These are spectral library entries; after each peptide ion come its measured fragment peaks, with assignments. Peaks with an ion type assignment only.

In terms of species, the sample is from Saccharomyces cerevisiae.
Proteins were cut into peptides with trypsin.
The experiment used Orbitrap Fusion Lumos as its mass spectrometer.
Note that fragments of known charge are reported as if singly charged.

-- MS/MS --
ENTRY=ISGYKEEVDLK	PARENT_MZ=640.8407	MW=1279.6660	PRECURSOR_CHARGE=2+
m/e	Abund	ion
201.12	226	b2
240.13	147	b3-H2O
242.19	85	y2-H2O
258.15	136	b3
260.20	887	y2
292.17	44	YK internal
375.22	116	y3
393.21	135	a4
421.21	33	b4
473.19	27	EEVD internal
474.29	75	y4
512.27	45	y8(2+)
540.78	134	y9(2+)
575.29	65	y10-H2O(2+)
603.34	93	y5
631.84	48	precursor-H2O(2+)
660.34	49	b6-H2O
678.35	69	b6
714.37	212	y6-H2O
732.38	246	y6
807.39	72	b7
860.48	301	y7
906.46	60	b8
1003.48	128	b9-H2O
1021.49	544	b9
1023.54	56	y8
1080.56	330	y9
1134.57	37	b10
1167.59	923	y10
1280.68	1000	precursor
Est. probability: 99%